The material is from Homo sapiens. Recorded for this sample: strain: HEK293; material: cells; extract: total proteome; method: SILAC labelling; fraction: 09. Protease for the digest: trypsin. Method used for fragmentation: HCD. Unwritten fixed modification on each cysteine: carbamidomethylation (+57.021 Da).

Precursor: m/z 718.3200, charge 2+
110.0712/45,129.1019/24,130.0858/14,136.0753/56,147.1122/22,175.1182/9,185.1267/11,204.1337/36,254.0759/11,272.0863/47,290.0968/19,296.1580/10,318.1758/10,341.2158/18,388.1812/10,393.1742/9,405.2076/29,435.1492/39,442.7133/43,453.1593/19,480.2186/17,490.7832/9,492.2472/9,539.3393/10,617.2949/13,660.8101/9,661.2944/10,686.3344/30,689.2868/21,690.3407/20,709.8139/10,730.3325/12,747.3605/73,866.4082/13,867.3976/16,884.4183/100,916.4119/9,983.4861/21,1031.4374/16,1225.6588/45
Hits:
1. N[Deamidated]SSYVHGGLDSNGK (0.90)
Precursor mass error: -8.4 ppm; Intensity explained: 81%; Source protein: Ras GTPase-activating protein-binding protein 1 (G3BP1, Q13283); Protein's organism: Homo sapiens; Order not fixed by the main ion series: G8-L9
Annotation: imm. H (110.0712) | y1-H2O (129.1019) | y1-NH3 (130.0858) | imm. Y (136.0753) | y1 (147.1122) | y2 (204.1337) | b3-H2O (272.0863) | b3 (290.0968) | y3 (318.1758) | y4-NH3 (388.1812) | y4 (405.2076) | b4-H2O (435.1492) | y9++ (442.7133) | b4 (453.1593) | y10++ (492.2472) | y12++ (617.2949) | y13++ (660.8101) | a6 (661.2944) | b6 (689.2868) | y7 (690.3407) | prec-NH3++ (709.8139) | y8-NH3 (730.3325) | y8 (747.3605) | y9-H2O (866.4082) | y9-NH3 (867.3976) | y9 (884.4183) | b9 (916.4119) | y10 (983.4861) | b10 (1031.4374)